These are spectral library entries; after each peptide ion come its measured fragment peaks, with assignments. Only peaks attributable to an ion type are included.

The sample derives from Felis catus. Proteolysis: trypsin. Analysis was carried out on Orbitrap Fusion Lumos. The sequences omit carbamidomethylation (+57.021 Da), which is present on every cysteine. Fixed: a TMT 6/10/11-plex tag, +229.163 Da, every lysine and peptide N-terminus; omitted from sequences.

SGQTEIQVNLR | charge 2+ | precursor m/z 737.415
<pre>
m/z: 175.118; Int: 37 (y1)
m/z: 230.170; Int: 100 (cleaved tag)
m/z: 289.207; Int: 18 (a1)
m/z: 317.201; Int: 78 (b1)
m/z: 502.282; Int: 14 (b3)
m/z: 603.328; Int: 13 (b4)
m/z: 704.376; Int: 13 (a5)
m/z: 728.406; Int: 19 (parent-H2O++)
m/z: 732.372; Int: 43 (b5)
m/z: 845.451; Int: 16 (b6)
m/z: 972.545; Int: 18 (y8)
m/z: 973.516; Int: 25 (b7)
m/z: 1044.586; Int: 72 (a8)
m/z: 1072.581; Int: 12 (b8)
m/z: 1157.631; Int: 13 (y10)
m/z: 1186.626; Int: 19 (b9)
</pre>
Chance of being right: 99%

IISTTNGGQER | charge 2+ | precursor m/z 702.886
<pre>
m/z: 158.092; Int: 8 (y1-NH3)
m/z: 175.118; Int: 45 (y1)
m/z: 230.169; Int: 100 (cleaved tag)
m/z: 287.134; Int: 5 (y2-NH3)
m/z: 315.258; Int: 48 (a1)
m/z: 343.253; Int: 65 (b1)
m/z: 456.337; Int: 37 (b2)
m/z: 543.369; Int: 16 (b3)
m/z: 546.261; Int: 10 (y5)
m/z: 626.407; Int: 9 (b4-H2O)
m/z: 643.273; Int: 6 (y6-NH3)
m/z: 644.416; Int: 13 (b4)
m/z: 660.302; Int: 8 (y6)
m/z: 693.879; Int: 19 (parent-H2O++)
m/z: 694.371; Int: 12 (parent-NH3++)
m/z: 745.466; Int: 8 (b5)
m/z: 761.351; Int: 11 (y7)
m/z: 859.506; Int: 12 (b6)
m/z: 862.399; Int: 19 (y8)
m/z: 916.527; Int: 9 (b7)
m/z: 949.430; Int: 73 (y9)
m/z: 973.547; Int: 17 (b8)
m/z: 1062.512; Int: 93 (y10)
m/z: 1101.605; Int: 10 (b9)
</pre>
Chance of being right: 99%

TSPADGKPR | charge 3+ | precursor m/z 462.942
<pre>
m/z: 175.118; Int: 5 (y1)
m/z: 230.169; Int: 39 (cleaved tag)
m/z: 255.144; Int: 11 (y2-NH3)
m/z: 272.171; Int: 5 (y2)
m/z: 331.217; Int: 6 (b1)
m/z: 343.728; Int: 100 (y4++)
m/z: 418.249; Int: 15 (b2)
m/z: 456.936; Int: 5 (parent-H2O+++)
m/z: 485.286; Int: 12 (y7++)
m/z: 528.801; Int: 13 (y8++)
m/z: 558.325; Int: 24 (b7++)
m/z: 701.363; Int: 38 (b5)
</pre>
Chance of being right: 99%

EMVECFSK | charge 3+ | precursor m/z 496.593
<pre>
m/z: 102.054; Int: 9 (imm E)
m/z: 104.052; Int: 3 (imm M)
m/z: 120.080; Int: 60 (imm F)
m/z: 133.042; Int: 21 (imm C(cam))
m/z: 230.169; Int: 19 (cleaved tag)
m/z: 331.217; Int: 2 (a1)
m/z: 359.212; Int: 23 (b1)
m/z: 376.275; Int: 42 (y1)
m/z: 445.295; Int: 3 (y2-H2O)
m/z: 462.257; Int: 6 (a2)
m/z: 463.306; Int: 100 (y2)
m/z: 490.252; Int: 54 (b2)
m/z: 561.324; Int: 11 (a3)
m/z: 589.320; Int: 56 (b3)
m/z: 592.364; Int: 4 (y3-H2O)
m/z: 610.374; Int: 48 (y3)
m/z: 690.367; Int: 11 (a4)
m/z: 718.361; Int: 65 (b4)
m/z: 770.404; Int: 12 (y4)
m/z: 850.397; Int: 11 (a5)
m/z: 878.391; Int: 19 (b5)
</pre>
Chance of being right: 99%

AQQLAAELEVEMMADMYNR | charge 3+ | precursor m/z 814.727
<pre>
m/z: 102.054; Int: 15 (imm E)
m/z: 136.075; Int: 10 (imm Y)
m/z: 175.118; Int: 22 (y1)
m/z: 201.086; Int: 17 (int. AE)
m/z: 201.122; Int: 9 (int. EV-CO)
m/z: 229.117; Int: 15 (int. EV)
m/z: 230.169; Int: 10 (cleaved tag)
m/z: 243.133; Int: 21 (int. EL)
m/z: 272.134; Int: 11 (y2-NH3)
m/z: 289.161; Int: 12 (y2)
m/z: 429.265; Int: 12 (b2)
m/z: 452.224; Int: 16 (y3)
m/z: 557.323; Int: 48 (b3)
m/z: 583.264; Int: 50 (y4)
m/z: 670.406; Int: 42 (b4)
m/z: 698.290; Int: 26 (y5)
m/z: 741.443; Int: 62 (b5)
m/z: 769.327; Int: 37 (y6)
m/z: 812.480; Int: 56 (b6)
m/z: 900.367; Int: 37 (y7)
m/z: 941.521; Int: 100 (b7)
m/z: 1031.405; Int: 29 (y8)
m/z: 1032.409; Int: 31 (y8 iso1)
m/z: 1054.608; Int: 18 (b8)
m/z: 1160.448; Int: 30 (y9)
m/z: 1161.451; Int: 31 (y9 iso1)
m/z: 1183.647; Int: 21 (b9)
m/z: 1259.516; Int: 13 (y10)
m/z: 1260.520; Int: 18 (y10 iso1)
</pre>
Chance of being right: 99%